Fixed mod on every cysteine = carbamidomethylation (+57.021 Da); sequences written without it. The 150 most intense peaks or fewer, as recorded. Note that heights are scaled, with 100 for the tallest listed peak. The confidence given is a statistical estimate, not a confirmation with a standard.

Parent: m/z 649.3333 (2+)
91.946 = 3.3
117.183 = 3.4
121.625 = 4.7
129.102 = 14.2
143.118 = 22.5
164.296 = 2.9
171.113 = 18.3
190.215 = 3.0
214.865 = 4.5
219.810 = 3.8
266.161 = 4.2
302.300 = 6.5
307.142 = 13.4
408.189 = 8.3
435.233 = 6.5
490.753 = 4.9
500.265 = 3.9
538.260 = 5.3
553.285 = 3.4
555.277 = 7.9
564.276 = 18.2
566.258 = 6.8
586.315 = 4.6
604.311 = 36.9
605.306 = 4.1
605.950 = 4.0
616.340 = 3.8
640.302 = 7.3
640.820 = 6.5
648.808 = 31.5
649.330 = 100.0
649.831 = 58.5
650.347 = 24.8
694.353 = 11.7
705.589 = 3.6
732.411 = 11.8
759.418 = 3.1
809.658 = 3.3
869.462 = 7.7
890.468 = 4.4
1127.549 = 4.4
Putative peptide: AVEEHKPVTCK
How sure: secure
PTMs: only the fixed ones
Formula: C55H92N16O18S
Precursor error: +1.9 ppm
Intensity explained: 75%
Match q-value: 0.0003
Precursor neutral mass: 1296.652 Da
Residues whose order the peaks leave open: A1-V2, P7-V8, C10-K11
Explained peaks: 649.330 [p++]; 649.831 [p++ isotope]; 604.311 [y5]; 143.118 [a2]; 171.113 [b2]; 564.276 [y9++]; 129.102 [y1-H2O]; 307.142 [y2]; 732.411 [y6]; 694.353 [b6]; 408.189 [y3]; 555.277 [y9-H2O++]; 869.462 [y7]; 566.258 [b5]; 435.233 [y7++]; 640.820 [p-NH3++]; 538.260 [a5]; 490.753 [y8-H2O++]; 1127.549 [y9]; 890.468 [b8]; 266.161 [int HK]; 605.306 [y10-NH3++]

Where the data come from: Digested with trypsin.